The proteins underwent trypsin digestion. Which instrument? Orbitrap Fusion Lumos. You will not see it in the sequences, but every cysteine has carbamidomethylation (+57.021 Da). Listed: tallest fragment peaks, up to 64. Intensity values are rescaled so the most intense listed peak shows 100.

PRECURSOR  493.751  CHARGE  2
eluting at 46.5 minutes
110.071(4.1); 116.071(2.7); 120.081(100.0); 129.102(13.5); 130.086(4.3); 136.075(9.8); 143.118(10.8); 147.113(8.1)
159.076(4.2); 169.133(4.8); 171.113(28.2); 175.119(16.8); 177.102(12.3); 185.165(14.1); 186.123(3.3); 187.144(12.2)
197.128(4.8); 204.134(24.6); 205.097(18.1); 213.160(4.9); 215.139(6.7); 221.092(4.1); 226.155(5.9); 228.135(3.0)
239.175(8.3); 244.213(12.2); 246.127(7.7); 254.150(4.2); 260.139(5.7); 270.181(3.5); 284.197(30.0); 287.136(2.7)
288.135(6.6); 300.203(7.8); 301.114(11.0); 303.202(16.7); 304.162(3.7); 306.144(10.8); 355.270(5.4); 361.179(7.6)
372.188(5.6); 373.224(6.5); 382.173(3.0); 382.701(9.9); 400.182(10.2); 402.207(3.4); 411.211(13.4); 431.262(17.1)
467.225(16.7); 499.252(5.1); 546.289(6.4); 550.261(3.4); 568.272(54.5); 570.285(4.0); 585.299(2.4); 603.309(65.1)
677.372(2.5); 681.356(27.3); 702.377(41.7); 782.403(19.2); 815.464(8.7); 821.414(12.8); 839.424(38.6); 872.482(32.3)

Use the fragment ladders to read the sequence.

Precursor: m/z 493.751; charge: 2+; neutral mass: 985.487 Da.

The y-ion series, read from the C-terminus, with a start of 19.018 (water plus a proton):
y1 175.119: +156.101 = R
y2 304.162: +129.043 = E
y3 467.225: +163.063 = Y
y4 568.272: +101.047 = T
y5 681.356: +113.084 = L/I
y6 782.403: +101.047 = T
y7 839.424: +57.021 = G
Interval from the last y ion to the full peptide (MH+): 147.07 = F

From the N-terminus, the b series, with one proton (1.007) as its origin:
b2 205.097: +204.090 = a gap consistent with F + G
b3 306.144: +101.047 = T

Assigned peptide FGTLTYER, theoretical mass 985.487 Da. The masses do not tell L from I, so that choice is not read from the ladders.

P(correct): 99%
Identified fragments: 120.081 = immonium F | 136.075 = immonium Y | 159.076 = GT internal | 175.119 = y1+ | 177.102 = a2+ | 187.144 = TL-CO internal | 197.128 = TL-H2O internal | 205.097 = b2+ | 215.139 = TL internal | 287.136 = y2-NH3+ | 288.135 = b3-H2O+ | 304.162 = y2+ | 306.144 = b3+ | 382.701 = y6-H2O++ | 411.211 = y7-H2O++ | 467.225 = y3+ | 550.261 = y4-H2O+ | 568.272 = y4+ | 681.356 = y5+ | 782.403 = y6+ | 821.414 = y7-H2O+ | 839.424 = y7+